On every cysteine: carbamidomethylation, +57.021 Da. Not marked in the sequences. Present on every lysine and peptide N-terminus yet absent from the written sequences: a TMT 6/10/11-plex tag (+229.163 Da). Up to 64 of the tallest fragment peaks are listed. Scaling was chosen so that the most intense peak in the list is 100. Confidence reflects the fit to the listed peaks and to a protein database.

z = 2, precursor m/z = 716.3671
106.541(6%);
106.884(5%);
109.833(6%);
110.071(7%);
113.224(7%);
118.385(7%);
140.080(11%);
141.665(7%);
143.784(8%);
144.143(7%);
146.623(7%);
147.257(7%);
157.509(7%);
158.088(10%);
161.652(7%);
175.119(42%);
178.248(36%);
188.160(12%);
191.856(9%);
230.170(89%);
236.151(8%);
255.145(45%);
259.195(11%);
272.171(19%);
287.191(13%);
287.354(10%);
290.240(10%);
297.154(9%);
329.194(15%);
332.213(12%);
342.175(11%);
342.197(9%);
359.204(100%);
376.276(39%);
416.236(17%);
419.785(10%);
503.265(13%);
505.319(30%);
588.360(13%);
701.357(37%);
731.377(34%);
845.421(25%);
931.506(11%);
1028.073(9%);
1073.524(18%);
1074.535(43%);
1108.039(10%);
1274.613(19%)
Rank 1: GESLDNLDSPR [99%]
Calculated monoisotopic mass: 1430.7204 Da | Precursor mass error: -0.5 ppm | Intensity explained: 53% | Backbone bonds with an ion: 8 of 10 | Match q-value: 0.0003 | Precursor neutral mass: 1430.720 Da
Peak annotations: y(1) (175.119); whole tag (230.170); y(2)-NH3 (255.145); a(1) (259.195); y(2) (272.171); b(1) (287.191); y(3)-NH3 (342.175); y(3) (359.204); b(2) (416.236); b(3) (503.265); y(6) (701.357); b(5) (731.377); b(6) (845.421); b(8) (1073.524)

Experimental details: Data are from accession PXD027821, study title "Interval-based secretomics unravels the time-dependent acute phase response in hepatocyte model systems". The sample is from Homo sapiens. Enzyme: trypsin. The spectra were recorded on Q Exactive.